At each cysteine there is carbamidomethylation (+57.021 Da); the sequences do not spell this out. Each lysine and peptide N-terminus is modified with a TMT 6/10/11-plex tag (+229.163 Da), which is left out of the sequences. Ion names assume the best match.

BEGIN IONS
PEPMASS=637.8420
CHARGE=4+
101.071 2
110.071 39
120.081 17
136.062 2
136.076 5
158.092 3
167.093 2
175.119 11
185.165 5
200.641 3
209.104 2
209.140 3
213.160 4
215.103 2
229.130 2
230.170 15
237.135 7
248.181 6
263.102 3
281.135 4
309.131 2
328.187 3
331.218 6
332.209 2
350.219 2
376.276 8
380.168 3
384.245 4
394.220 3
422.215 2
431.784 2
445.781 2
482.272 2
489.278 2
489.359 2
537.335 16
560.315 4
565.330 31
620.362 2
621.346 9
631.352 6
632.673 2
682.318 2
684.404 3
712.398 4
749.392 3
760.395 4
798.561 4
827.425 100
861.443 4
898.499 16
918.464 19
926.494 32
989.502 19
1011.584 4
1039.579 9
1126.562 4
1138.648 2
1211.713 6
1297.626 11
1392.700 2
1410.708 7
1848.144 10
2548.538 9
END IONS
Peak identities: 175.12: y1; 489.28: y5; 560.32: y6; 631.35: y7; 760.40: y8; 861.44: y9; 918.46: y10; 989.50: y11; 1126.56: y12; 1297.63: y15; 1410.71: y16; 331.22: b1; 565.33: b3; 712.40: b4; 827.43: b5; 926.49: b6; 1039.58: b7; 1138.65: b8; 158.09: y1-NH3; 229.13: y2-NH3; 1392.70: y16-H2O; 537.34: a3; 684.40: a4; 898.50: a6; 1011.58: a7; 185.17: VI-CO internal; 209.10: HA internal; 213.16: VI internal; 215.10: DV internal; 263.10: FD internal; 309.13: GGGH internal; 328.19: DVI internal; 110.07: imm H; 120.08: imm F; 230.17: intact tag
Possible identities:
- TPHFDVIVIGGGHAGTEAATAAAR	99%
PTMs: only the fixed ones
Formula: C109[13C]4H179N32[15N]O34
Monoisotopic mass: 2547.3397 Da
Explained intensity: 79%
Bonds covered: 17 of 23
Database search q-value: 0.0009
Protein: 5-taurinomethyluridine-[tRNA] synthase subunit MTO1, mitochondrial (MTO1, Q9Y2Z2)
Residues the ladder does not order: P2-H3, T20-A23

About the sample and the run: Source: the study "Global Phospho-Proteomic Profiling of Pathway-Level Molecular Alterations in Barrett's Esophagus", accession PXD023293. Sample: Homo sapiens. Sample details: material: esophageal biopsy; multiplexed: Barrett's esophagus, paired adjacent normal and non-Barrett's control biopsies. Peptides were generated by digestion with trypsin. Measured on Q Exactive HF-X. Multiply charged fragments may be listed at their singly charged m/z, since the data were charge-deconvoluted.